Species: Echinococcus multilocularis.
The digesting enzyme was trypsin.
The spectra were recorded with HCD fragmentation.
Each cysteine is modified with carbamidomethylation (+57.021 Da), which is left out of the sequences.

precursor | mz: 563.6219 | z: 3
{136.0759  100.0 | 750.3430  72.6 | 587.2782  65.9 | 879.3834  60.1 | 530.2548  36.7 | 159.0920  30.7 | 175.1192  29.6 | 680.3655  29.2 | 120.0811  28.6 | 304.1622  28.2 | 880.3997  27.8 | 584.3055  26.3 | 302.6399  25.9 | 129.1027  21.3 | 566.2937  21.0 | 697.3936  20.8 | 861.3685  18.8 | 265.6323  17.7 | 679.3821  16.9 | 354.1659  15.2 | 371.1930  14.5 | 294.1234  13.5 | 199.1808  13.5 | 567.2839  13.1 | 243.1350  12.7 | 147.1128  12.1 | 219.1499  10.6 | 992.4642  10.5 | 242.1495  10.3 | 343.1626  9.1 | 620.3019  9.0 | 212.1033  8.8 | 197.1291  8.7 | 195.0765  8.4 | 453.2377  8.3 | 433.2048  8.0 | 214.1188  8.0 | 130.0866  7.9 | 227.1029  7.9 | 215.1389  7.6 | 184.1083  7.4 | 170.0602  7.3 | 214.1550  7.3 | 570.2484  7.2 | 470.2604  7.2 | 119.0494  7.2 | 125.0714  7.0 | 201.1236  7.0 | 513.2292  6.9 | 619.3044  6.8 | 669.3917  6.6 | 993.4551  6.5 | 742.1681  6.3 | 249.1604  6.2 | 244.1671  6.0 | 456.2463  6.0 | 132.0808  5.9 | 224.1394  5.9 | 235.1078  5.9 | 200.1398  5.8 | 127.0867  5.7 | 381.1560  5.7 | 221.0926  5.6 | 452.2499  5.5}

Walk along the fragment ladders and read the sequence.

The 3+ precursor at m/z 563.6219 corresponds to a neutral mass of 1687.844 Da.

y series | from C-terminus | start H2O + H+ (19.018):
y1 175.1192: +156.1014 = R
y2 304.1622: +129.0430 = E
y3 433.2048: +129.0426 = E
y4 530.2548: +97.0500 = P
y5 587.2782: +57.0234 = G
y6 750.3430: +163.0648 = Y
y7 879.3834: +129.0404 = E
y8 992.4642: +113.0808 = L/I
Subtracting the last y ion from MH+: 696.39 = a stretch that the mass alone does not identify

b ladder, read from the N-terminal end, beginning with a proton (1.007):
b2 242.1495: +241.1422 = a gap that fits L/I + Q (order open)
b3 371.1930: +129.0435 = E
b4 470.2604: +99.0674 = V
b5 584.3055: +114.0451 = N
b6 697.3936: +113.0881 = L/I

These steps get as far as <gap 241.1422>EVNLLEYGPEER, leaving the gaps open. I and L are not distinguished.

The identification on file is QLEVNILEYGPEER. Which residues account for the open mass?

Gap 241.1422 -> QL (241.143)
Its calculated mass is 1687.842 Da, and the precursor gives 1687.844.

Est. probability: 0.99
Matched peaks:
175.1192 → y1
304.1622 → y2
433.2048 → y3
530.2548 → y4
265.6323 → y4²⁺
587.2782 → y5
750.3430 → y6
879.3834 → y7
992.4642 → y8
242.1495 → b2
371.1930 → b3
470.2604 → b4
584.3055 → b5
697.3936 → b6
513.2292 → y4-NH3
570.2484 → y5-NH3
861.3685 → y7-H2O
224.1394 → b2-H2O
354.1659 → b3-NH3
452.2499 → b4-H2O
453.2377 → b4-NH3
566.2937 → b5-H2O
567.2839 → b5-NH3
679.3821 → b6-H2O
680.3655 → b6-NH3
214.1550 → a2
669.3917 → a6
214.1188 → int(VN)
215.1389 → int(LE-CO)
221.0926 → int(YG)
227.1029 → int(PE)
243.1350 → int(LE)
343.1626 → int(EVN)
456.2463 → int(LEVN)
136.0759 → imm(Y)